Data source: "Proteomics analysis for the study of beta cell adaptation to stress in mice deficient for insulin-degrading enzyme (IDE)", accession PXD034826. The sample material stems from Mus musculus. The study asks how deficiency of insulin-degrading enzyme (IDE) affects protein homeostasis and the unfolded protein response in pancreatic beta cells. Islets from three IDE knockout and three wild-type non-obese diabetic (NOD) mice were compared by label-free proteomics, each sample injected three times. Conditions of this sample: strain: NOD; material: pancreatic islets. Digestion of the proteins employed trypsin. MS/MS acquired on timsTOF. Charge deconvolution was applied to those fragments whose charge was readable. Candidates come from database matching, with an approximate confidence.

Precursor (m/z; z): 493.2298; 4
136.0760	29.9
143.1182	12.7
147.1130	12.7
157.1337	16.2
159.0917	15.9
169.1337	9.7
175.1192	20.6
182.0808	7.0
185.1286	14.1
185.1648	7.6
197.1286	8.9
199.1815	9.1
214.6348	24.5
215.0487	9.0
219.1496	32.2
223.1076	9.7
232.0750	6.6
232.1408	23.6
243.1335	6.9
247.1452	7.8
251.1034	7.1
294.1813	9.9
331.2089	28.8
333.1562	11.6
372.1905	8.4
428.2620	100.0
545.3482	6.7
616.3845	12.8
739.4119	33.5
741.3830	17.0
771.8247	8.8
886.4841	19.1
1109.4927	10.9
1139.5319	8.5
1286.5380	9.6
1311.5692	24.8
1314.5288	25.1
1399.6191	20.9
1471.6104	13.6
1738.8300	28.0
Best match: AC[Carbamidomethyl]GDSTLTQITAGLDPVGR, carrying a calcium ion in place of two protons (+37.947 Da) at an undetermined site - 0.40
Fragment matches:
136.0760	29.9 (n/a)
143.1182	12.7 (n/a)
147.1130	12.7 (n/a)
157.1337	16.2 (n/a)
159.0917	15.9 (n/a)
169.1337	9.7 (n/a)
175.1192	20.6 (y1)
182.0808	7.0 (n/a)
185.1286	14.1 (n/a)
185.1648	7.6 (n/a)
197.1286	8.9 (n/a)
199.1815	9.1 (n/a)
214.6348	24.5 (y4++)
215.0487	9.0 (n/a)
219.1496	32.2 (n/a)
223.1076	9.7 (n/a)
232.0750	6.6 (b2)
232.1408	23.6 (y2)
243.1335	6.9 (n/a)
247.1452	7.8 (n/a)
251.1034	7.1 (n/a)
294.1813	9.9 (n/a)
331.2089	28.8 (y3)
333.1562	11.6 (n/a)
372.1905	8.4 (n/a)
428.2620	100.0 (y4)
545.3482	6.7 (n/a)
616.3845	12.8 (n/a)
739.4119	33.5 (n/a)
741.3830	17.0 (n/a)
771.8247	8.8 (n/a)
886.4841	19.1 (n/a)
1109.4927	10.9 (n/a)
1139.5319	8.5 (n/a)
1286.5380	9.6 (a13)
1311.5692	24.8 (n/a)
1314.5288	25.1 (b13)
1399.6191	20.9 (n/a)
1471.6104	13.6 (n/a)
1738.8300	28.0 (y17)